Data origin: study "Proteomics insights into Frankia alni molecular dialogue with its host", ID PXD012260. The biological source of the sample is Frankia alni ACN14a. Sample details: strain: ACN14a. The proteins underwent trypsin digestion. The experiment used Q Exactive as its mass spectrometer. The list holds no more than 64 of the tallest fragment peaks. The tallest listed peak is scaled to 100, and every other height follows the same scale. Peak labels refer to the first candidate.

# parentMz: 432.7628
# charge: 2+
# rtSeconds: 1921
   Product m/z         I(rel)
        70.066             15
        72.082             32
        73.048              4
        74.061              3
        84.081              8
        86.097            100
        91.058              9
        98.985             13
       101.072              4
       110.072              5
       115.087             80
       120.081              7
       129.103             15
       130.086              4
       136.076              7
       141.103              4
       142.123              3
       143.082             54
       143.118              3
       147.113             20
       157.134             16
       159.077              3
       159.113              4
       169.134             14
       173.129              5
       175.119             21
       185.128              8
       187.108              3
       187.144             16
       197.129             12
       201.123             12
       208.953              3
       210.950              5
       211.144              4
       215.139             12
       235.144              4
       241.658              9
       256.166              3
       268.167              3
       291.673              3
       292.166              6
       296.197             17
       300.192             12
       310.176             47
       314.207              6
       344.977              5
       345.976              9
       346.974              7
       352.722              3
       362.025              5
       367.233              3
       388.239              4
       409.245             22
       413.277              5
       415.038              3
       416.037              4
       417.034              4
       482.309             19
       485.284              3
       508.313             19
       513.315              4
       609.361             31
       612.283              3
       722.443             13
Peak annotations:
- immonium V, 72.082
- immonium T, 74.061
- immonium K-NH3, 84.081
- immonium L/I, 86.097
- a2, 115.087
- y1-H2O, 129.103
- y1-NH3, 130.086
- immonium Y, 136.076
- b2, 143.082
- y1, 147.113
- AL-CO internal, 157.134
- TV-CO internal, 173.129
- AL internal, 185.128
- LT-CO internal, 187.144
- LT-H2O internal, 197.129
- TV internal, 201.123
- LT internal, 215.139
- b3, 256.166
- y2-H2O, 292.166
- LTV-H2O internal, 296.197
- TVV internal, 300.192
- y2, 310.176
- LTV internal, 314.207
- y6-H2O(2+), 352.722
- y7-H2O(2+), 388.239
- y3, 409.245
- LTVV internal, 413.277
- y4, 508.313
- y5, 609.361
- y6, 722.443
Leading candidate: AALTVVYK
Confidence: 0.99
Intensity explained: 74%
From protein: Serine O-acetyltransferase (FRAAL6257, Q0RCE5)
Position in protein: 105-112
Species: Frankia alni
Order not fixed by the main ion series: none